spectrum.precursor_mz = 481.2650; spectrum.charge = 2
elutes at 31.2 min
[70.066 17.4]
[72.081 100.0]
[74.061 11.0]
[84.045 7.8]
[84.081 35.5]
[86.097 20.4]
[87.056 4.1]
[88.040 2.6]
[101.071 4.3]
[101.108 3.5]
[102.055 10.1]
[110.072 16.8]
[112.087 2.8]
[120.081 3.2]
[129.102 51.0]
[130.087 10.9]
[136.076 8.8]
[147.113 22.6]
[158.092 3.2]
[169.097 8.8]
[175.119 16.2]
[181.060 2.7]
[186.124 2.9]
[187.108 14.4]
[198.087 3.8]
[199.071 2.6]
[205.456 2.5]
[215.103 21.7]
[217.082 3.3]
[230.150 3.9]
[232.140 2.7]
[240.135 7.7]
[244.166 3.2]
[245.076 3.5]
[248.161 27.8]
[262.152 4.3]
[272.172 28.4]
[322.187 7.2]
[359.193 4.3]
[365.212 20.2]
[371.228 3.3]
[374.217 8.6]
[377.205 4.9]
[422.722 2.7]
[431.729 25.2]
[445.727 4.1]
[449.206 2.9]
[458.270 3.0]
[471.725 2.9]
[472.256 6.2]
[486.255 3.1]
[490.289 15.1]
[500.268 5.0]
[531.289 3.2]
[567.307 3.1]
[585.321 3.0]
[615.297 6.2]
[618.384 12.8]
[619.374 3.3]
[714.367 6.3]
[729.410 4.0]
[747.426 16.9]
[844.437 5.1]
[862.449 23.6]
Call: VDEKLETK
Match confidence: secure
Modifications: none
Chemical formula: C41H72N10O16
Theoretical neutral mass: 960.5128 Da
Explained intensity: 74%
Protein's organism: Homo sapiens
Neutral mass: 960.515 Da
Order not shown by the fragments: none
Interpreted peaks: 147.113: y1, 248.161: y2, 377.205: y3, 490.289: y4, 618.384: y5, 747.426: y6, 374.217: y6++, 862.449: y7, 431.729: y7++, 215.103: b2, 585.321: b5, 714.367: b6, 129.102: y1-H2O, 130.087: y1-NH3, 230.150: y2-H2O, 359.193: y3-H2O, 729.410: y6-H2O, 365.212: y6-H2O++, 844.437: y7-H2O, 422.722: y7-H2O++, 187.108: a2, 472.256: p-H2O++, 217.082: DE-CO internal, 245.076: DE internal, 371.228: EKL internal, 486.255: DEKL internal, 500.268: EKLE internal, 72.081: imm(V), 74.061: imm(T), 84.045: imm(E-H2O), 84.081: imm(K-NH3), 86.097: imm(L/I), 88.040: imm(D), 101.108: imm(K), 102.055: imm(E)

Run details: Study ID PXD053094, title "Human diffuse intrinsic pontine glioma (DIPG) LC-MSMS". The material is from Homo sapiens. Experimental condition: material: anti-Flag immunoprecipitate from whole-cell lysate; extract: Flag affinity pull-down, SDS-PAGE gel bands. The proteins underwent trypsin digestion. Data were collected with HCD fragmentation on Q Exactive HF.